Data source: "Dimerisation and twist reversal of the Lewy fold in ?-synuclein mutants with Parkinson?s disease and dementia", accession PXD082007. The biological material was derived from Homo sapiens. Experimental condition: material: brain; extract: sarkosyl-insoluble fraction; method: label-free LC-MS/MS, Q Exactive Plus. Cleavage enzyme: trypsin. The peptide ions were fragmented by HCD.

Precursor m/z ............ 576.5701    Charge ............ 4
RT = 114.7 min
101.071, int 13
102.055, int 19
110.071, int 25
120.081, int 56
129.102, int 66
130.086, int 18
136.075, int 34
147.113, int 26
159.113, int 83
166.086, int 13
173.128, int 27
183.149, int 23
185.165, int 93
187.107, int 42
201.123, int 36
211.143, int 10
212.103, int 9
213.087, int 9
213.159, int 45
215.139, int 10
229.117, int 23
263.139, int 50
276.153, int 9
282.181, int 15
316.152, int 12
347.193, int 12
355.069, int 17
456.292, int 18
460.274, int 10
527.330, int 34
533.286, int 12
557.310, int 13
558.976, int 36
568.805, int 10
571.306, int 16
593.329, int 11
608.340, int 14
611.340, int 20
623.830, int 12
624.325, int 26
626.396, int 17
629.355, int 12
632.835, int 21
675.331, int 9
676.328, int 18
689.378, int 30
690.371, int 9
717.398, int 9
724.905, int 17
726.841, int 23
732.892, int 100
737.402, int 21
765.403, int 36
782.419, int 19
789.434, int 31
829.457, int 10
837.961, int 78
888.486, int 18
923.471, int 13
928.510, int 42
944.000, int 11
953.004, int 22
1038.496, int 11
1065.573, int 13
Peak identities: 732.892 (y13 2+), 185.165 (a2), 159.113 (int(SV-CO)), 837.961 (y15 2+), 129.102 (y1-H2O), 213.159 (b2), 928.510 (y8), 187.107 (int(SV)), 558.976 (y15 3+), 201.123 (int(LS)), 789.434 (y14 2+), 689.378 (y12 2+), 173.128 (int(LS-CO)), 147.113 (y1), 624.325 (y11-NH3 2+), 110.071 (imm. H), 229.117 (int(VE)), 183.149 (int(PL-CO)), 953.004 (y17 2+), 632.835 (y11 2+), 611.340 (b6-H2O), 102.055 (imm. E), 130.086 (y1-NH3), 888.486 (y16 2+), 571.306 (y5-H2O), 282.181 (b3-H2O), 101.071 (imm. Q), 1065.573 (y9), 316.152 (int(SVE)), 629.355 (b6), 623.830 (y11-H2O 2+), 347.193 (y3), 533.286 (y9 2+), 944.000 (y17-H2O 2+), 568.805 (y10 2+), 211.143 (int(PL)), 460.274 (y4), 212.103 (int(PN)), 276.153 (y2)
Ranked matches:
#1 VLSVETPLSIQAHPNKELAEK | near certain
Molecular formula: C102H171N27O33
Calculated monoisotopic mass: 2302.2533 Da
Intensity explained: 70%
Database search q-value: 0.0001
From protein: Mannose-6-phosphate isomerase (MPI, P34949)
Position in protein: 100-120